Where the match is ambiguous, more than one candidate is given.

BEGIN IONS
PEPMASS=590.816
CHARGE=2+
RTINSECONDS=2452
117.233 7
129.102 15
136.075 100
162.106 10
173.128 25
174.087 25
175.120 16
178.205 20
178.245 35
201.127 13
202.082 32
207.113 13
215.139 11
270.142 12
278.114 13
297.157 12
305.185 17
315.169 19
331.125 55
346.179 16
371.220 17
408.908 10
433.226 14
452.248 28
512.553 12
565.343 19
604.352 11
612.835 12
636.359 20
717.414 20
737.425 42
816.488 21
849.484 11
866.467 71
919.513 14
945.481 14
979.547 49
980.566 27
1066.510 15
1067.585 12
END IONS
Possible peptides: {"NSLETAIFSAK": 0.99}
Monoisotopic mass: 1179.6136 Da; Matched intensity: 42%; Backbone bonds with an ion: 7 of 10; Stretches of unproven order: N1-S2, S9-K11
Annotated peaks: y3 (305.19) | y4 (452.25) | y5 (565.34) | y6 (636.36) | y7 (737.43) | y8 (866.47) | y9 (979.55) | b2 (202.08) | b3 (315.17) | y1-H2O (129.10) | y2-NH3 (201.13) | b3-H2O (297.16) | b9-H2O (945.48) | a2 (174.09)

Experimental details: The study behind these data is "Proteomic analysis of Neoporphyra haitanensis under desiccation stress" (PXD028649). The analysed material came from Pyropia haitanensis. Freeze-dried thalli lysed in SDT buffer, acetone-precipitated, trypsin-digested, desalted; peptides fractionated and analysed by nano-LC (Easy-nLC 1200, PepMap C18) MS/MS on an Orbitrap Fusion Lumos; label-free quantification. The protease used was trypsin. Fragmentation: HCD; instrument: Orbitrap Fusion Lumos.